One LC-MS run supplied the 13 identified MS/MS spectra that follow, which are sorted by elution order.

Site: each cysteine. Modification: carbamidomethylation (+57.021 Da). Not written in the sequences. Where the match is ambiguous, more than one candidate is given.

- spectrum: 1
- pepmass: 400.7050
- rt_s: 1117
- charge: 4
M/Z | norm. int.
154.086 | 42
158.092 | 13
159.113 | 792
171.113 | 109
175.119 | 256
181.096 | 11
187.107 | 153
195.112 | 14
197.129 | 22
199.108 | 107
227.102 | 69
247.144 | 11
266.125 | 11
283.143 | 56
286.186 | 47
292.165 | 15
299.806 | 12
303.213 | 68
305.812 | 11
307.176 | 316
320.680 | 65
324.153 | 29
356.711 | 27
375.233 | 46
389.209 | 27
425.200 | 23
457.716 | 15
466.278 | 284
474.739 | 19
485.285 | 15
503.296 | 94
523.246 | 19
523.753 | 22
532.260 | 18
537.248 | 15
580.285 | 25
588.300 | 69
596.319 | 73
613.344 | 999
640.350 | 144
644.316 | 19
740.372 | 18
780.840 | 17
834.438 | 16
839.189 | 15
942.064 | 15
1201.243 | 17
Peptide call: TPPEINNGHHQSLR
Confidence: 99%
Organism: Salmo salar
Peak annotations:
y1 175.12
y3 375.23
y4 503.30
y5 640.35
y5^2+ 320.68
y6^2+ 389.21
y7 834.44
y8^2+ 474.74
y10^2+ 588.30
b2 199.11
b4 425.20
y1-NH3 158.09
y4-H2O 485.29
y9-NH3^2+ 523.25
y11-NH3^2+ 644.32
b2-H2O 181.10
a2 171.11
internal PPE 324.15

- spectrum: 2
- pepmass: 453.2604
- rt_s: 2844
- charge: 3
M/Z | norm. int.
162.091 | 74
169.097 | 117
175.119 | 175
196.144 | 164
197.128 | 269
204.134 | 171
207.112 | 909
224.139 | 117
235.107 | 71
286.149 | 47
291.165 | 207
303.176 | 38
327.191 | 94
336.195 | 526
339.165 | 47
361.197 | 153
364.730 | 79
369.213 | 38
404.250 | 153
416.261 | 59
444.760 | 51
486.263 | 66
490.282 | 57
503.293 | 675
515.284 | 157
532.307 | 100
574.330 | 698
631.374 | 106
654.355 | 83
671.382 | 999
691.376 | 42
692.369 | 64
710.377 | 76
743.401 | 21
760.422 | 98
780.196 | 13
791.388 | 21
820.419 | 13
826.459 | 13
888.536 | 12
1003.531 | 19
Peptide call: QLLDKEVQLSGK
Confidence: 99%
Organism: Salmo salar
Peak annotations:
y2 204.13
y3 291.17
y4 404.25
y5 532.31
y6 631.37
y7 760.42
y8^2+ 444.76
y9 1003.53
b7 826.46
y5-NH3 515.28
y7-NH3 743.40
b2-H2O 224.14
b6-NH3 710.38

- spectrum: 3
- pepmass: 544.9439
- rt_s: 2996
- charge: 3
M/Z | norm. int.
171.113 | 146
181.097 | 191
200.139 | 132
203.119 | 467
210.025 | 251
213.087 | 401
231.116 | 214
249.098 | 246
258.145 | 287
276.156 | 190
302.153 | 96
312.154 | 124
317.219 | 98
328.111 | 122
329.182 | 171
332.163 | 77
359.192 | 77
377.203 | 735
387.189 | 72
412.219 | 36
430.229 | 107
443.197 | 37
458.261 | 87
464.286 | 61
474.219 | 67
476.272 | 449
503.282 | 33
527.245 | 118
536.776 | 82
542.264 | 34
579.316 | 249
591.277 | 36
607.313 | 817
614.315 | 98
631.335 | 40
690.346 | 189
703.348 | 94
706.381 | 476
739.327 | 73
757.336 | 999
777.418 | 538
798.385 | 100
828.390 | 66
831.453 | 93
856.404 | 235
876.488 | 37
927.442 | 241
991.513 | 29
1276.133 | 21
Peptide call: AKETDPDVAVMVTEK
Confidence: 99%
Organism: Salmo salar
Peak annotations:
y2 276.16
y3 377.20
y4 476.27
y5 607.31
y6 706.38
y7 777.42
y8 876.49
y9 991.51
b2 200.14
b3 329.18
b4 430.23
b7 757.34
b8 856.40
b9 927.44
y2-H2O 258.15
y3-H2O 359.19
y4-H2O 458.26
b3-NH3 312.15
b4-H2O 412.22
b5-H2O 527.25
b7-H2O 739.33
internal VA 171.11
internal VM-CO 203.12
internal DP 213.09
internal VM 231.12
internal AVM 302.15
internal MVT 332.16
internal KETD 474.22

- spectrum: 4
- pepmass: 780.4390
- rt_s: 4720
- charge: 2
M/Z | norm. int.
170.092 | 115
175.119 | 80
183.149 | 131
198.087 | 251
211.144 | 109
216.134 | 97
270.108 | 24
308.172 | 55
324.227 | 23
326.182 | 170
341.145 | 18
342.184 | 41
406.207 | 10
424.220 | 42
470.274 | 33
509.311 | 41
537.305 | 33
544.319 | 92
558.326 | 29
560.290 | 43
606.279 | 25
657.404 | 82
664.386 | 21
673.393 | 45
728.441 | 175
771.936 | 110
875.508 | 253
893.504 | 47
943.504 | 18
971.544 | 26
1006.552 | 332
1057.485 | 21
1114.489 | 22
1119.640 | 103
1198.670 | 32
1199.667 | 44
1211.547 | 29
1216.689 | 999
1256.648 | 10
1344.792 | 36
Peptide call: QSKPIMFALGNVVR
Confidence: 99%
Organism: Salmo salar
Peak annotations:
y1 175.12
y5 544.32
y6 657.40
y7 728.44
y8 875.51
y9 1006.55
y10 1119.64
y11 1216.69
y12 1344.79
y4-NH3 470.27
y11-NH3 1199.67
y12-NH3^2+ 664.39
b2-H2O 198.09
b3-H2O 326.18
b4-NH3 424.22
b5-NH3 537.31
precursor-NH3^2+ 771.94
internal PI-CO 183.15
internal PI 211.14
internal SK 216.13
internal PIM 342.18
internal PIMFA 560.29

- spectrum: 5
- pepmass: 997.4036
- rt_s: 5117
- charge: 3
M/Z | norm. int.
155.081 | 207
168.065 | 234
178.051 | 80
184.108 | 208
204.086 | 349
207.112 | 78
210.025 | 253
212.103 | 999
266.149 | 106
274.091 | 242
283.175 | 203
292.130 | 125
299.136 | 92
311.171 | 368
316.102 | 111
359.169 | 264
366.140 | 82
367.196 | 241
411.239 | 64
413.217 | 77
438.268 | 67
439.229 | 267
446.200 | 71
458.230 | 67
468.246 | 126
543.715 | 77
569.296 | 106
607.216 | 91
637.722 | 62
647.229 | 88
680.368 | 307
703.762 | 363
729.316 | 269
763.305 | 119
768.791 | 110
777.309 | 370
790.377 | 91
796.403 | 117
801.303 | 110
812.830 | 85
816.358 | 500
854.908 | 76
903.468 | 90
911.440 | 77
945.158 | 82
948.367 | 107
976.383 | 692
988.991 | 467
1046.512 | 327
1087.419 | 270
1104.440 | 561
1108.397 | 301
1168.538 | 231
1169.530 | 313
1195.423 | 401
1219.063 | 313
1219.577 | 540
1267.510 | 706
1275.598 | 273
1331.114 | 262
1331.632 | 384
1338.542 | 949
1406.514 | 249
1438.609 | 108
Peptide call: GPFSCDHFCSPNFVAYQCSCTTGYK
Confidence: 99%
Peak annotations:
y3 367.20
y4 468.25
y5 569.30
y6 729.32
y7 816.36
y8 976.38
y9 1104.44
y10 1267.51
y11 1338.54
b2 155.08
b7 801.30
b8 948.37
b9 1108.40
b10 1195.42
b12 1406.51
b12^2+ 703.76
b13^2+ 777.31
y9-NH3 1087.42
y9-H2O^2+ 543.72
b13-NH3^2+ 768.79
internal PN-CO 184.11
internal PN 212.10
internal YQ 292.13
internal SPN 299.14
internal PNF 359.17
internal SPNF 446.20
internal PFSCD 607.22

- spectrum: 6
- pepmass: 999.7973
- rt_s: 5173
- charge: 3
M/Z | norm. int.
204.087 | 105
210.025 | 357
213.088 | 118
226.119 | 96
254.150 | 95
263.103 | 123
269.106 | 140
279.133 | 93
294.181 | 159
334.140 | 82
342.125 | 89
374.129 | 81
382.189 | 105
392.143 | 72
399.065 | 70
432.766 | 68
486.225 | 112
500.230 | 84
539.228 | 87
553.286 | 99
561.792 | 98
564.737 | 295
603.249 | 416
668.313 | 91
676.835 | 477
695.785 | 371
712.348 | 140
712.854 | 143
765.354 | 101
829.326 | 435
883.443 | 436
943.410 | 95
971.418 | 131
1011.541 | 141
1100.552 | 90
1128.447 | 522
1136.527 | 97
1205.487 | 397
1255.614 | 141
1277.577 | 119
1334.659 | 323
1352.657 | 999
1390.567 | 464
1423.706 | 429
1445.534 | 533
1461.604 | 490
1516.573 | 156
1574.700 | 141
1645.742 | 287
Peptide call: ANPDRCDGIEFDAIAPDEKGHTFFFK
Confidence: 90%
Organism: Salmo salar
Peak annotations:
y2 294.18
y7 883.44
y8 1011.54
y10 1255.61
y11 1352.66
y11^2+ 676.84
y12 1423.71
y12^2+ 712.35
b7 829.33
b10^2+ 564.74
b12 1390.57
b12^2+ 695.79
b13 1461.60
b14 1574.70
b15 1645.74
y9-H2O^2+ 561.79
y11-H2O 1334.66
y11-NH3^2+ 668.31
internal PD 213.09
internal FD 263.10
internal FDA 334.14
internal EFD 392.14
y12^2+ M+1 712.85

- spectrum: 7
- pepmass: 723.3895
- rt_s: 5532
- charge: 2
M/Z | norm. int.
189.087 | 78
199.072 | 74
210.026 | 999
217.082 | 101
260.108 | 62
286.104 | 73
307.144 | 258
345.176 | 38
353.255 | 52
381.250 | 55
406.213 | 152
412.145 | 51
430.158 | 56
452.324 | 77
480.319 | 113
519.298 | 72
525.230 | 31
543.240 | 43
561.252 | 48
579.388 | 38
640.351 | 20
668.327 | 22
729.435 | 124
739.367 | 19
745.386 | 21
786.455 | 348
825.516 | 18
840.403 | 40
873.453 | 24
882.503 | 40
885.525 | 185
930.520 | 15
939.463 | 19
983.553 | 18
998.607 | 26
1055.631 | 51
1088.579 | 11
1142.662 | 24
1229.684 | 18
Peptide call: DTSSGLVGPLLVCK
Confidence: 99%
Organism: Salmo salar
Peak annotations:
y2 307.14
y3 406.21
y4 519.30
y6 729.44
y7 786.46
y8 885.53
y9 998.61
y10 1055.63
y11 1142.66
y12 1229.68
b2 217.08
b6 561.25
b2-H2O 199.07
b3-H2O 286.10
b5-H2O 430.16
b6-H2O 543.24
a2 189.09
internal VC 260.11
internal SSGL 345.18
internal GPLL 381.25

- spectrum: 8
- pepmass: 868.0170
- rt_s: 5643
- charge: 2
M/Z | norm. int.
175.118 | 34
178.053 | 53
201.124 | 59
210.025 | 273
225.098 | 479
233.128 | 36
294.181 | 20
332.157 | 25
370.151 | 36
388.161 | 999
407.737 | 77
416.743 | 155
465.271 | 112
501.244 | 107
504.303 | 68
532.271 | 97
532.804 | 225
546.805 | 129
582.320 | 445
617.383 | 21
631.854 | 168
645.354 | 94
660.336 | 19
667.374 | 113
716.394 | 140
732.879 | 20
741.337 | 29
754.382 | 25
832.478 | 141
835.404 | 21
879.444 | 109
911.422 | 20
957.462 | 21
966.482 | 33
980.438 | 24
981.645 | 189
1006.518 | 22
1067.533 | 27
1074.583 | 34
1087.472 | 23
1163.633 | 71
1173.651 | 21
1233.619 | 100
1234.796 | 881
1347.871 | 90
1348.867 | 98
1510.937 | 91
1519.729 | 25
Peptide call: SHYIPGVPLTVVVVVR
Confidence: 90%
Organism: Salmo salar
Peak annotations:
y1 175.12
y9 981.65
y12 1234.80
y13 1347.87
y14 1510.94
b2 225.10
b3 388.16
b4 501.24
b7 754.38
b3-H2O 370.15
internal TV 201.12
y13 M+1 1348.87

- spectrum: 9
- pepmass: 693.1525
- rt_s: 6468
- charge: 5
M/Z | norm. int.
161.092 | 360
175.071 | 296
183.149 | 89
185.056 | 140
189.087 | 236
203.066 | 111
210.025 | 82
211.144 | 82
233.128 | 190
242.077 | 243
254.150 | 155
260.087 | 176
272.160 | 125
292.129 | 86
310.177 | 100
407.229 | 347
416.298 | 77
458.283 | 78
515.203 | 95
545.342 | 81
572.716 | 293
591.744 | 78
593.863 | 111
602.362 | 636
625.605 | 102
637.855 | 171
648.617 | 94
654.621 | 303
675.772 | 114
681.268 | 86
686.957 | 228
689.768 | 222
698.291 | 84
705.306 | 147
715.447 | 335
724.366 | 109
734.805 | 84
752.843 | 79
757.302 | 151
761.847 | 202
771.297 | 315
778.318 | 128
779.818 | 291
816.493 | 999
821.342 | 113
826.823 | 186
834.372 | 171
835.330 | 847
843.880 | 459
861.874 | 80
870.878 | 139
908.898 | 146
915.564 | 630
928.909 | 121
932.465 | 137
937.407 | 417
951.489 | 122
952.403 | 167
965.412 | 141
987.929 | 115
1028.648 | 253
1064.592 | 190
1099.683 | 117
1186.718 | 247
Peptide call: TSTGGTHWGGNDDKGVEATGYALSALVTLGELKR
Confidence: 90%
Organism: Salmo salar
Peak annotations:
y3 416.30
y4 545.34
y5 602.36
y6 715.45
y7 816.49
y8 915.56
y8^2+ 458.28
y9 1028.65
y10 1099.68
y11 1186.72
y11^2+ 593.86
b2 189.09
a2 161.09
internal ALS-H2O 254.15
internal ALS 272.16
internal GYA 292.13

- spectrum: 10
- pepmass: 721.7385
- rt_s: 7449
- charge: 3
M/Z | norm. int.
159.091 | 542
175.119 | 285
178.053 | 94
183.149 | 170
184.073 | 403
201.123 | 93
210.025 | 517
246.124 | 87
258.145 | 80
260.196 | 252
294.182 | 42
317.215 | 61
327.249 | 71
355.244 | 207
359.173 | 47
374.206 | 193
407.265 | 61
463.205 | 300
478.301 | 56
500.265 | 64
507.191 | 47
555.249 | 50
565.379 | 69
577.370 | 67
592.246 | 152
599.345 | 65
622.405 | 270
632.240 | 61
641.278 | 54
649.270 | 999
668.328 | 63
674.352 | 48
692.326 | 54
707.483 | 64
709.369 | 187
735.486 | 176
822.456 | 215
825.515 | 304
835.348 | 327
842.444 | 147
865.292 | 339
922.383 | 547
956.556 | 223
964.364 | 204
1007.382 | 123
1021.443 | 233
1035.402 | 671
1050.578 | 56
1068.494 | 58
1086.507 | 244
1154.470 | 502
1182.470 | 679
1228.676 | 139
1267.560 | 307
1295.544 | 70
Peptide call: RVVPLGLNTYDLIMNFGIK
Confidence: 90%
Organism: Salmo salar
Peak annotations:
y2 260.20
y3 317.22
y6 709.37
y7 822.46
y9 1050.58
b3 355.24
b5 565.38
b6 622.41
b7 735.49
b11 1228.68
a3 327.25

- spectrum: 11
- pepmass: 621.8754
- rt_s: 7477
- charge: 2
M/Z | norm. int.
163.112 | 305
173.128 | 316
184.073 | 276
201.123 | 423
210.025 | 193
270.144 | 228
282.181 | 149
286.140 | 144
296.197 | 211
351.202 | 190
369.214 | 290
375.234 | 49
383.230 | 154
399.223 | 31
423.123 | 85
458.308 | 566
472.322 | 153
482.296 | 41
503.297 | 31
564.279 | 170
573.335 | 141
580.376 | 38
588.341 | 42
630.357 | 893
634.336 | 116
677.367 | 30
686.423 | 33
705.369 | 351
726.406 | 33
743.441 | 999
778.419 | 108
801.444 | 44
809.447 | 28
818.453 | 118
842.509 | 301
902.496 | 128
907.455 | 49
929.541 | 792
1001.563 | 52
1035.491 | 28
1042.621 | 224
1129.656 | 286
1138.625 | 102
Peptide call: ISLSVLGDILGR
Confidence: 99%
Peak annotations:
y4 458.31
y5 573.34
y6 630.36
y7 743.44
y8 842.51
y9 929.54
y10 1042.62
y11 1129.66
b2 201.12
b3-H2O 296.20
b4-H2O 383.23
b5-H2O 482.30
a2 173.13
internal LGD 286.14
internal LGDI 399.22

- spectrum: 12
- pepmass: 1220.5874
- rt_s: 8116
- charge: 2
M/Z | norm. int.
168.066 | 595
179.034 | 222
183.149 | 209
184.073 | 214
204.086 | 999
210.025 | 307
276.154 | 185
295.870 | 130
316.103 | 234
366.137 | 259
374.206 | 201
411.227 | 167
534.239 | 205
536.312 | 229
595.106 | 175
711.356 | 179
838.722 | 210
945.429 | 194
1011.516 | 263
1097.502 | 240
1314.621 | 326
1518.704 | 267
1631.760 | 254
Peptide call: KFPLYCLGFGMDVNFDFLEK
Confidence: 90%
Peak annotations:
y2 276.15
y4 536.31
y8 1011.52
y13 1518.70
y14 1631.76
b11 1314.62
internal PLY 374.21
internal PLYC 534.24

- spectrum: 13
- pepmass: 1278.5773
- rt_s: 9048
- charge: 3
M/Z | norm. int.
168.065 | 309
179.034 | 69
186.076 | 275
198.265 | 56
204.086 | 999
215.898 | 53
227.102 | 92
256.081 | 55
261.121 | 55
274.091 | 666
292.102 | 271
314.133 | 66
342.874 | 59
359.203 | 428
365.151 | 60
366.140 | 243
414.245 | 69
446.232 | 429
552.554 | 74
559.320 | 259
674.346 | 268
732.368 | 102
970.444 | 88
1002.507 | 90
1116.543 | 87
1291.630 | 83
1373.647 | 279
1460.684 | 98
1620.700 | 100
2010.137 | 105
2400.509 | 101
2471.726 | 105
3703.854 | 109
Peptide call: DLGWDNWVIYPESFTYVQCSPCNSQLDLSPSR
Confidence: 90%
Organism: Salmo salar
Peak annotations:
y3 359.20
y4 446.23
y5 559.32
y6 674.35
y9 1002.51
y10 1116.54
y12 1373.65
y13 1460.68
y14 1620.70
internal PES 314.13

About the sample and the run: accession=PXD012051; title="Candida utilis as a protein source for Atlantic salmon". Taxon: Salmo salar. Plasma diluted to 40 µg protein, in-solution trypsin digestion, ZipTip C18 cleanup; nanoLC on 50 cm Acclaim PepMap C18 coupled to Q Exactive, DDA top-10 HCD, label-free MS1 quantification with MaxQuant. The sample: material: blood plasma. The digest was prepared with trypsin. Which instrument? Q Exactive.